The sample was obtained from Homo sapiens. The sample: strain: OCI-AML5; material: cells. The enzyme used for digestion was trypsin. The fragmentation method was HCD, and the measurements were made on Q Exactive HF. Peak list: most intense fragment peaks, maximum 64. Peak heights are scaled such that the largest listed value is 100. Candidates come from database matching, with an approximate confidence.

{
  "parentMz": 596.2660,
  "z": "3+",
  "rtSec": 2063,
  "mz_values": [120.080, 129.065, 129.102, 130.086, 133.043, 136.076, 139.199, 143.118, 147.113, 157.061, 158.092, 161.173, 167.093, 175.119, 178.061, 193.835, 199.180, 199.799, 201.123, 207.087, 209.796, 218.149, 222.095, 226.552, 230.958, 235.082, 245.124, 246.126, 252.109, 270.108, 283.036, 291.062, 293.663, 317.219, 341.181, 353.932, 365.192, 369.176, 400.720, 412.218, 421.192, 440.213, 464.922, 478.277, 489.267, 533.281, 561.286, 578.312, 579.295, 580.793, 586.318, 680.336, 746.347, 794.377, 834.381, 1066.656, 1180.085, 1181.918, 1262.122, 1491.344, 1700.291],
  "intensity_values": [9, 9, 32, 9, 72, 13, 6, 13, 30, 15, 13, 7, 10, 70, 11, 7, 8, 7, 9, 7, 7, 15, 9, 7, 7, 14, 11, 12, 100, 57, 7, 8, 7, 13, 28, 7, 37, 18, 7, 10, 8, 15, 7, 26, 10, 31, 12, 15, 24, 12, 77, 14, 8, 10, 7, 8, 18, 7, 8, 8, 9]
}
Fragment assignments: 252.109 b2, 586.318 y6, 133.043 imm. C(cam), 270.108 internal-PGD, 365.192 b3, 129.102 y1-H2O, 147.113 y1, 478.277 b4, 369.176 internal-PGDV, 218.149 y2, 440.213 internal-PGDVA, 680.336 b6, 317.219 y3, 489.267 y5, 794.377 b8, 130.086 y1-NH3, 201.123 y2-NH3, 746.347 y7, 293.663 y6^2
Matches:
#1 [+57.0215]-GHIISDGGC[+57.0215]SC[+57.0215]PGDVAK (0.60)
#2 GH[+57.0215]IISDGGC[+57.0215]SC[+57.0215]PGDVAK (0.15)
#3 something unlisted (0.25)
The fragments leave the site open.